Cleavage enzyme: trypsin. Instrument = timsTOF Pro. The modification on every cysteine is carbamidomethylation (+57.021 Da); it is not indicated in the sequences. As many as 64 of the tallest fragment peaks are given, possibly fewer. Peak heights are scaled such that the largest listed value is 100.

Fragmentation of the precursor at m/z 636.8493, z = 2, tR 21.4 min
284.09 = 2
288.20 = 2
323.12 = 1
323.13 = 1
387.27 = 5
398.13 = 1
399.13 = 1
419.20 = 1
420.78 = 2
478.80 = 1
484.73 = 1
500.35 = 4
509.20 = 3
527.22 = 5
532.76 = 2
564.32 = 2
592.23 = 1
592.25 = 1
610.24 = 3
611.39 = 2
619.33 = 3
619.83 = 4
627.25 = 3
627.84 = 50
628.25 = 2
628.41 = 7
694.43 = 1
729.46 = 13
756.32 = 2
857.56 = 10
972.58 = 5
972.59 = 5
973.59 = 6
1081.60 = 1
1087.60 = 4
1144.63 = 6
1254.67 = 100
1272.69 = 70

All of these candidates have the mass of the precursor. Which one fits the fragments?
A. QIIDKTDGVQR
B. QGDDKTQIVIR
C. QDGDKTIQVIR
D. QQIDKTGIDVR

B

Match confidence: confident
Assigned peaks: b3-NH3+ (284.09), y2+ (288.20), y3+ (387.27), b4-H2O+ (398.13), b9-NH3++ (484.73), y4+ (500.35), b5-NH3+ (527.22), y5-NH3+ (611.39), precursor-H2O++ (627.84), b6-NH3+ (628.25), y5+ (628.41), y6+ (729.46), b7-NH3+ (756.32), y7+ (857.56), y8+ (972.58), y9+ (1087.60), y10+ (1144.63), precursor+ (1272.69)